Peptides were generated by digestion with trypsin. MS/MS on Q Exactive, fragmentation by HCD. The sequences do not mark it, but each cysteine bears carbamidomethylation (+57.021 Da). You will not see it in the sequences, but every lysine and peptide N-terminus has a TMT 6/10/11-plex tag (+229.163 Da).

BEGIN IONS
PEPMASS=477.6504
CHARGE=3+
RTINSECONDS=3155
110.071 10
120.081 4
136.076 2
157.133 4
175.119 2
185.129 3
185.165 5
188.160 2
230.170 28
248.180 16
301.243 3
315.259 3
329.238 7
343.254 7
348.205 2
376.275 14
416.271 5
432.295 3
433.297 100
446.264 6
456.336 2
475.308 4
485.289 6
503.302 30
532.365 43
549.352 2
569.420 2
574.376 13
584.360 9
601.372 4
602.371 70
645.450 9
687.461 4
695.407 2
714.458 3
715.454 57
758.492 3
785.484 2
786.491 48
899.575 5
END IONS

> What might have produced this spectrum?
1. VSSVLALVGK 0.99

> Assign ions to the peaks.
433.297 y(2); 602.371 b(4); 715.454 b(5); 786.491 b(6); 532.365 y(3); 503.302 b(3); 230.170 tag ion; 376.275 y(1); 574.376 a(4); 645.450 y(4); 584.360 b(4)-H2O; 329.238 b(1); 485.289 b(3)-H2O; 416.271 b(2); 899.575 b(7); 157.133 internal LA-CO; 687.461 a(5); 475.308 a(3); 301.243 a(1); 185.129 internal LA; 758.492 a(6)

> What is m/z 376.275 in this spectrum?
The m/z 376.275 peak is y(1), meaning the last residue (K), charge 1+.